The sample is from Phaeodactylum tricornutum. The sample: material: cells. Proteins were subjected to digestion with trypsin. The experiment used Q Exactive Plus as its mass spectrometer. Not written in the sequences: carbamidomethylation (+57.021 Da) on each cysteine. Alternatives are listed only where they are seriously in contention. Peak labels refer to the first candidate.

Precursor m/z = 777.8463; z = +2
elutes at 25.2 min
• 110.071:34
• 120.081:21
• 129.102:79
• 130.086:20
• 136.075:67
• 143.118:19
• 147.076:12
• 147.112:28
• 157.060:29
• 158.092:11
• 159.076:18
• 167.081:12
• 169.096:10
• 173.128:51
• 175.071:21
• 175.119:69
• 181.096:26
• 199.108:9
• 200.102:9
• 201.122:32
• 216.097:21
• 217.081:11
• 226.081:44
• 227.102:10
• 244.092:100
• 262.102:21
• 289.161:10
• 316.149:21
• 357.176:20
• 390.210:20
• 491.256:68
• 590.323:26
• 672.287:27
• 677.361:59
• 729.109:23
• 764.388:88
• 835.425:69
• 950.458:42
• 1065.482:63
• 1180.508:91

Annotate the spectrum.
175.12 is y1 +R | 289.16 is y2 +N | 390.21 is y3 +T | 491.26 is y4 +T | 590.32 is y5 +V | 677.36 is y6 +S | 764.39 is y7 +S | 835.43 is y8 +A | 950.46 is y9 +D | 1065.48 is y10 +D | 1180.51 is y11 +D | 175.07 is b2 +SS | 262.10 is b3 +S | 158.09 is y1-17 | 157.06 is b2-18 | 244.09 is b3-18 | 357.18 is b4-18 | 147.08 is a2 | 159.08 is int AS | 173.13 is int SL-28 | 201.12 is int SL | 216.10 is int TN | 316.15 is int SLD

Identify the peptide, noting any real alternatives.
SSSLDDDASSVTTNR, probability 0.99

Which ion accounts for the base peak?
m/z 244.092 represents b3-18, namely the first 3 residues (SSS), charge 1+ after loss of water.

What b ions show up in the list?
b2 and b3.